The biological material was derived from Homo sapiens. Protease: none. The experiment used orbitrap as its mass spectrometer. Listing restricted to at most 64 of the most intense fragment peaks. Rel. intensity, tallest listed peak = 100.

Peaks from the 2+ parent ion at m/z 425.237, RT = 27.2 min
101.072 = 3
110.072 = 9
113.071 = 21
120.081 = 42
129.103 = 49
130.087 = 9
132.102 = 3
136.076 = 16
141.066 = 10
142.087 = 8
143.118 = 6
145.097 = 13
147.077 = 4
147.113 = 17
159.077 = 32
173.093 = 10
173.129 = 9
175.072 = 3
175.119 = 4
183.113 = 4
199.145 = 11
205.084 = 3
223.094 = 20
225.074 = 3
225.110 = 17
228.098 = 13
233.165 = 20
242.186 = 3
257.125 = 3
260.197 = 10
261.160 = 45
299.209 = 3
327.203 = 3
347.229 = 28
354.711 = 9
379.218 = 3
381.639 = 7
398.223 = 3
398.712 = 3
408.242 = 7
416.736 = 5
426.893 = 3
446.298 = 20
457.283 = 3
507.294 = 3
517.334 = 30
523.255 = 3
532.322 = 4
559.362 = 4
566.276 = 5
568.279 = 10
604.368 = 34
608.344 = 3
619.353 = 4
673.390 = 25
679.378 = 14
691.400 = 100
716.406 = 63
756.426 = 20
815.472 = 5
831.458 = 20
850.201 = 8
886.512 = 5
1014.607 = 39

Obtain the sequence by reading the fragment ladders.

Precursor: m/z 425.237; charge: 2+; neutral mass: 848.459 Da.

y ions in order from the C-terminus, measured from water plus a proton (19.018):
y1 147.113: +128.095 = K
y2 260.197: +113.084 = L/I
y3 347.229: +87.032 = S
y4 446.298: +99.069 = V
y5 517.334: +71.036 = A
y6 604.368: +87.034 = S
y7 691.400: +87.032 = S
From: last y ion; to: whole peptide (MH+); difference: 158.07 = a gap (could be A + S, or G + T, in either order)

That gives [158.07 Da]SSAVSLK; these steps do not settle the rest. Mass does not tell L from I, so L stands for either.

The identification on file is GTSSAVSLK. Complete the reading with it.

GT weighs 158.069, for the gap of 158.07.
The whole peptide comes to 848.460 Da, against 848.459 measured.

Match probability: 0.99
Fragment matches:
| m/z | ion |
|---|---|
| 147.113 | y1 |
| 260.197 | y2 |
| 347.229 | y3 |
| 446.298 | y4 |
| 517.334 | y5 |
| 604.368 | y6 |
| 691.400 | y7 |
| 159.077 | b2 |
| 129.103 | y1-H2O |
| 130.087 | y1-NH3 |
| 242.186 | y2-H2O |
| 673.390 | y7-H2O |
| 141.066 | b2-H2O |
| 228.098 | b3-H2O |